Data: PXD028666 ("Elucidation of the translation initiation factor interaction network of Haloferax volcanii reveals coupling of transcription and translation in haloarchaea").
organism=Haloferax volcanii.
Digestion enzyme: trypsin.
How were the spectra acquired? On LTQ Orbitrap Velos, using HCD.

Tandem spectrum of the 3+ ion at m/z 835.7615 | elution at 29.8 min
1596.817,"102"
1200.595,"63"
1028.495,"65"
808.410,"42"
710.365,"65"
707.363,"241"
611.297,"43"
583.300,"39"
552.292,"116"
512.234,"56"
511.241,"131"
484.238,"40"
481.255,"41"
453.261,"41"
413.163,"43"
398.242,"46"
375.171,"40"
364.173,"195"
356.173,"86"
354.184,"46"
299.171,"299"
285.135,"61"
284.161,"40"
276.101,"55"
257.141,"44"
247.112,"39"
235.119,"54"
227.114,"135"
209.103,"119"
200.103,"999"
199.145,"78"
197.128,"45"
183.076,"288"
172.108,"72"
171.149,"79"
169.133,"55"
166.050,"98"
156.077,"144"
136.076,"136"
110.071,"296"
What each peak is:
156.08  y(1) +H
227.11  y(2) +A
364.17  y(3) +H
511.24  y(4) +F
707.36  y(6) +PV
354.18  y(6)++
808.41  y(7) +T
1028.50  y(9) +GY
1596.82  y(15)
200.10  b(2) +AQ
299.17  b(3) +V
398.24  b(4) +V
209.10  y(2)-H2O
183.08  b(2)-NH3
172.11  a(2)
169.13  int(PV-CO)
171.15  int(VV-CO)
197.13  int(PV)
199.15  int(VV)
235.12  int(HP)
247.11  int(VM[Oxidation])
257.14  int(FH-CO)
276.10  int(M[Oxidation]Q)
284.16  int(PSV)
285.14  int(FH)
356.17  int(FHA)
375.17  int(VM[Oxidation]Q)
413.16  int(M[Oxidation]QH)
481.26  int(PVFH)
552.29  int(PVFHA)
110.07  imm(H)
136.08  imm(Y)
Match: AQVVVM[Oxidation]QHPSVITAGYTPVFHAH
Chance of being right: 0.95
Modifications: oxidation on M6; Formula: C114H173N31O31S; Calculated mass: 2504.2634 Da; Precursor error: -0.3 ppm; Intensity explained: 90%; Cleavages seen: 11 of 22; Precursor neutral mass: 2504.263 Da; Termini: one end was not made by the enzyme; Residues the ladder does not order: A1-Q2, V5-H8, P9-A14, G15-Y16, P18-V19